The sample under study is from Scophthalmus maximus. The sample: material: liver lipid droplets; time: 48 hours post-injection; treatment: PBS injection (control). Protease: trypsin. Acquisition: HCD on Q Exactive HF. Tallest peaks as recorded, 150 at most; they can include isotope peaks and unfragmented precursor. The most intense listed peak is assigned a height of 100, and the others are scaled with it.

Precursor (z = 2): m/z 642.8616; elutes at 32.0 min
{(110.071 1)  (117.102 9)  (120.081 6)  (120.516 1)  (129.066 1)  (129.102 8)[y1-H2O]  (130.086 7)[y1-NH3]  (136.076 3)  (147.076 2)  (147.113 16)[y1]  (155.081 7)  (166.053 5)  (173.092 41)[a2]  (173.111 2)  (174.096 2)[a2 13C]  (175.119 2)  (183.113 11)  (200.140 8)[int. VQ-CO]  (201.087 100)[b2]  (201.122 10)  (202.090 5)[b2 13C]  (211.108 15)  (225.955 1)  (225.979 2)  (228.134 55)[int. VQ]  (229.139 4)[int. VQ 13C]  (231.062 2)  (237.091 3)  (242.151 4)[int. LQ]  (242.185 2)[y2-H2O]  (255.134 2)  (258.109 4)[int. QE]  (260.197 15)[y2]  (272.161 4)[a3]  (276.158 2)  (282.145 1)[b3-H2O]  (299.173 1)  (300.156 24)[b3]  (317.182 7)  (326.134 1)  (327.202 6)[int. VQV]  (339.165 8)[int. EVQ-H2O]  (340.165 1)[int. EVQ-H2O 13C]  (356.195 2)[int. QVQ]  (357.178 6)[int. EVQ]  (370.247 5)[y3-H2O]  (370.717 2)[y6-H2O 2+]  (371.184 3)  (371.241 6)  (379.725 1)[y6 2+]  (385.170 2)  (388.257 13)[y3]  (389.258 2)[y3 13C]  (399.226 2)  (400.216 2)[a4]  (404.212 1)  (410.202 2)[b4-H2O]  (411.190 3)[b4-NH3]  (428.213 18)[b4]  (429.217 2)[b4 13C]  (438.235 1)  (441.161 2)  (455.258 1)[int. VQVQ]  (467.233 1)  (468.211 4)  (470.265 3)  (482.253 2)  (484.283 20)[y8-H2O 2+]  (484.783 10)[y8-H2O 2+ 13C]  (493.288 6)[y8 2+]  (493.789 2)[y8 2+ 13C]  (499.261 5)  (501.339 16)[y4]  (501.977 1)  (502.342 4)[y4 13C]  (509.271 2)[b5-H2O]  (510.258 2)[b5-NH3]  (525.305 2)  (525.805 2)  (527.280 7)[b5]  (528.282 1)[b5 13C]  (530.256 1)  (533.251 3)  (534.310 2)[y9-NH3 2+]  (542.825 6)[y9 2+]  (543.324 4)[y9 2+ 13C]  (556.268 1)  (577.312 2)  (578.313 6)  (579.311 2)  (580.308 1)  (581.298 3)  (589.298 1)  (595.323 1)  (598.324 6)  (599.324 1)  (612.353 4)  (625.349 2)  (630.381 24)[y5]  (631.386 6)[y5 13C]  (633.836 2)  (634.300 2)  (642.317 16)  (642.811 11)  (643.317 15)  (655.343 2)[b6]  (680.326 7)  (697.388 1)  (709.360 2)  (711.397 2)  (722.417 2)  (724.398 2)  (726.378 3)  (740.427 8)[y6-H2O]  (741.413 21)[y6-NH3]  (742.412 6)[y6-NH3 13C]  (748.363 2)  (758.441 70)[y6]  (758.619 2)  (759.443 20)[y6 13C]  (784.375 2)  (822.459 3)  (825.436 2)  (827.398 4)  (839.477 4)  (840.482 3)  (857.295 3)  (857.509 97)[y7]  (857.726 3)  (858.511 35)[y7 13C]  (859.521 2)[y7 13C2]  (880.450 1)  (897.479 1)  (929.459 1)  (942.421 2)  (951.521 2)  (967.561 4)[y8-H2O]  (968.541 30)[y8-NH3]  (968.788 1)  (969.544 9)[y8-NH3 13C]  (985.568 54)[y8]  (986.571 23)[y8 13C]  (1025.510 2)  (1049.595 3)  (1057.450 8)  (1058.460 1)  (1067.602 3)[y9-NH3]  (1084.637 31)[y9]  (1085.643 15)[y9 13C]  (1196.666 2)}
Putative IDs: {"AEVQVQELQLK": "firm"}
Monoisotopic mass: 1283.7085 Da
Mass error: +0.1 ppm
Bonds covered: 9 of 10
Neutral mass: 1283.709 Da
Residues whose order the peaks leave open: A1-E2